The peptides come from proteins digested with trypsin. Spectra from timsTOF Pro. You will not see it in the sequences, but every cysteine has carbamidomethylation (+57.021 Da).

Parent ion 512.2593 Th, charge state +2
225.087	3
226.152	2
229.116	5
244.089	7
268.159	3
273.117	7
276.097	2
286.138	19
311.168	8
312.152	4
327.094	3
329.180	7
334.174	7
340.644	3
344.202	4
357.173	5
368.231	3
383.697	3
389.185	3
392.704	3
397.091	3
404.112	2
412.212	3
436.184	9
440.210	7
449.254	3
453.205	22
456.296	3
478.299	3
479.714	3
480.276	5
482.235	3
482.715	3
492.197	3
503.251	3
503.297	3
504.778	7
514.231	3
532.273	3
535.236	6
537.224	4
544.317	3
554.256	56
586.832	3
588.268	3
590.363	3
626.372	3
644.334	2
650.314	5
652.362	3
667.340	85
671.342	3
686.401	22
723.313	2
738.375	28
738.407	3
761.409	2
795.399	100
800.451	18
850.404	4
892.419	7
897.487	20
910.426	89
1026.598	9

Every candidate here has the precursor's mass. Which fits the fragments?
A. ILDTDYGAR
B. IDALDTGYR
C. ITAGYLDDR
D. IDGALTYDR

D

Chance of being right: 0.99
Assignments: 229.116 is b2 | 273.117 is y2-17 | 286.138 is b3 | 329.180 is a4 | 334.174 is y5(2+) | 357.173 is b4 | 436.184 is y3-17 | 453.205 is y3 | 503.251 is parent-18(2+) | 537.224 is y4-17 | 554.256 is y4 | 650.314 is y5-17 | 667.340 is y5 | 738.375 is y6 | 795.399 is y7 | 892.419 is y8-18 | 910.426 is y8